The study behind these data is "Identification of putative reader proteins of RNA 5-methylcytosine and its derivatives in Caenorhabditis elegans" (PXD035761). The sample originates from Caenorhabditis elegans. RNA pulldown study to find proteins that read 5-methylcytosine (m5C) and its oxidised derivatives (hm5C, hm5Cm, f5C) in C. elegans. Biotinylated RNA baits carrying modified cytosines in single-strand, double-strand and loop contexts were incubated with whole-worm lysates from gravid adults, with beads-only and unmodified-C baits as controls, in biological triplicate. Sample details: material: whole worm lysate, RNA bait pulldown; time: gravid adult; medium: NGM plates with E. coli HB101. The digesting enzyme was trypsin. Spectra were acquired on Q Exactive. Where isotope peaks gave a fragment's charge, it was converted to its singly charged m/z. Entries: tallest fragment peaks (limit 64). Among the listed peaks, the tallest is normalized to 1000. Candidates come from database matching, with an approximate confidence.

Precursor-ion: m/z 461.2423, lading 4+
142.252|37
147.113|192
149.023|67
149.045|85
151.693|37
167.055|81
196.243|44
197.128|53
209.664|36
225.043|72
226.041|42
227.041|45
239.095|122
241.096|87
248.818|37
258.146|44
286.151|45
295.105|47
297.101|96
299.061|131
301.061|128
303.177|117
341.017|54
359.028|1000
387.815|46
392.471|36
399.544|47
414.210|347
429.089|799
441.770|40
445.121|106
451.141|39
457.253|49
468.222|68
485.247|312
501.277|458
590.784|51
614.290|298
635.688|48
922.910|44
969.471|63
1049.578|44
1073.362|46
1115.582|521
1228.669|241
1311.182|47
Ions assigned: y1 147.113, y2-18 258.146, b2 286.151, b3 414.210, a4 457.253, b4-17 468.222, b4 485.247, y8(2+) 501.277, b5 614.290, y9 1115.582, y10 1228.669
Peptide call: REQAEINDRLNNLEK (confidence 0.99)
Molecular formula: C75H128N26O28
Calculated mass: 1840.9391 Da
Matched intensity: 40%
Bonds covered: 7 of 14
Taxon: Caenorhabditis elegans
Measured neutral mass: 1840.940 Da